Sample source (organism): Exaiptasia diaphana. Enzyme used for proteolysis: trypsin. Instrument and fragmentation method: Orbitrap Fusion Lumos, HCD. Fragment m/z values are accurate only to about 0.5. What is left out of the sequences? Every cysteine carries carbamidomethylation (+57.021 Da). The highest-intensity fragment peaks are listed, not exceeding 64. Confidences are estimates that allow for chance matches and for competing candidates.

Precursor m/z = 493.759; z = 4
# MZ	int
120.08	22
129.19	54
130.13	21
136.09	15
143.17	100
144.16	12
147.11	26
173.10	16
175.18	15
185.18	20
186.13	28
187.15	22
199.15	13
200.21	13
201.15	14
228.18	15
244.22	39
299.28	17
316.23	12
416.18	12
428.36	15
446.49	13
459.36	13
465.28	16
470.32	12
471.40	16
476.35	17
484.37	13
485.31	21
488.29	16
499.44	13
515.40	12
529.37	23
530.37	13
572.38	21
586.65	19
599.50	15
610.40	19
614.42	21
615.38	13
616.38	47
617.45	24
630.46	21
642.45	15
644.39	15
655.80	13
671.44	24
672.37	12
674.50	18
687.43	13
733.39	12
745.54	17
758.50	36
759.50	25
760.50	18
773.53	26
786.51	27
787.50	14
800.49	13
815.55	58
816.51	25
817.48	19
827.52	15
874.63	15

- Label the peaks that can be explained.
  y1-H2O: 129.19
a2: 143.17
y1: 147.11
a3: 299.28
b5: 499.44
b6 or b12(2+): 614.42
b7: 671.44
b7+i: 672.37
y6: 674.50
y7: 745.54
b8 or b16(2+): 800.49

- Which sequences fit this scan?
  AVRGDDGEADKLAGPM[Oxidation]LLK (99%)